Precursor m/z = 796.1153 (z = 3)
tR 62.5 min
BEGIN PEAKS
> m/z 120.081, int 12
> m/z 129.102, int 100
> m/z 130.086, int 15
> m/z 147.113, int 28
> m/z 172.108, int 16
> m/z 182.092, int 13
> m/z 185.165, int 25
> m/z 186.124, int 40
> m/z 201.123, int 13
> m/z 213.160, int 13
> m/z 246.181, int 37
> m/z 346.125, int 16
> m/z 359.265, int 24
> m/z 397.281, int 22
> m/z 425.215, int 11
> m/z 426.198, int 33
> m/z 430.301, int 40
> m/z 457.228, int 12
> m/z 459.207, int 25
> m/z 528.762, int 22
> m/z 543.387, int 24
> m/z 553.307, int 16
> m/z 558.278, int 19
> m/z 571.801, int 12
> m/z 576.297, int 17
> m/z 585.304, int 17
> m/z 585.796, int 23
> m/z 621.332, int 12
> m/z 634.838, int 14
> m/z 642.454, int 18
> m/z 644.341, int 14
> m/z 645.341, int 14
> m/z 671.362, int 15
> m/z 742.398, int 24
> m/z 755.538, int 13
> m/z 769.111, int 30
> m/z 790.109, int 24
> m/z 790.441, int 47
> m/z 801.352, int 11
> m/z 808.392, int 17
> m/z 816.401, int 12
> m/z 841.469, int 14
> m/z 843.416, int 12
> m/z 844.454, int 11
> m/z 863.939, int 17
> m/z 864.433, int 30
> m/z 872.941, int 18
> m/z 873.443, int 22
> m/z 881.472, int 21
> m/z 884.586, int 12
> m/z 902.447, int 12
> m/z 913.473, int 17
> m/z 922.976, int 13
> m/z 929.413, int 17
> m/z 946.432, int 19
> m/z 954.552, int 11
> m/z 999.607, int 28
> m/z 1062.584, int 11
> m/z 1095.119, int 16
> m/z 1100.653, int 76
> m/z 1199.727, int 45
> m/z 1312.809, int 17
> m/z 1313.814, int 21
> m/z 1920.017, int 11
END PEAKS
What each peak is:
| m/z | ion |
|---|---|
| 147.113 | y1 |
| 246.181 | y2 |
| 359.265 | y3 |
| 430.301 | y4 |
| 543.387 | y5 |
| 642.454 | y6 |
| 755.538 | y7 |
| 884.586 | y8 |
| 999.607 | y9 |
| 1100.653 | y10 |
| 1199.727 | y11 |
| 1312.809 | y12 |
| 946.432 | b9 |
| 816.401 | b15++ |
| 872.941 | b16++ |
| 129.102 | y1-H2O |
| 130.086 | y1-NH3 |
| 182.092 | b2-H2O |
| 425.215 | b4-H2O |
| 426.198 | b4-NH3 |
| 801.352 | b7-NH3 |
| 528.762 | b10-H2O++ |
| 585.304 | b11-H2O++ |
| 585.796 | b11-NH3++ |
| 634.838 | b12-H2O++ |
| 863.939 | b16-H2O++ |
| 864.433 | b16-NH3++ |
| 913.473 | b17-H2O++ |
| 172.108 | a2 |
| 790.109 | precursor-H2O+++ |
| 790.441 | precursor-NH3+++ |
| 185.165 | internal-LV-CO |
| 186.124 | internal-GK |
| 201.123 | internal-VT |
| 213.160 | internal-LV |
| 346.125 | internal-TDE |
| 397.281 | internal-LVIA |
| 457.228 | internal-DELV |
| 459.207 | internal-TDEL |
| 873.443 | b16++ isotope |
| 1313.814 | y12 isotope |
Assignment: QAKDIM[Oxidation]DAGKLVTDELVIALVK - 0.99
Modified residues: oxidation on M6; Calculated monoisotopic mass: 2385.3189 Da; Backbone bonds with an ion: 13 of 21; From protein: Adenylate kinase (adk, P69442); Location: 48-69; Observed mass: 2385.324 Da

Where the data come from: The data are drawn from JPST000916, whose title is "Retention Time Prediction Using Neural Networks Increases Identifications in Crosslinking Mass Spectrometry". The sample was prepared from Escherichia coli. Conditions of this sample: material: Fanconi anaemia monoubiquitin ligase complex; extract: SCX fractionation; fraction: SCX 17. Digestion protease: trypsin. For these measurements the instrument was Q Exactive.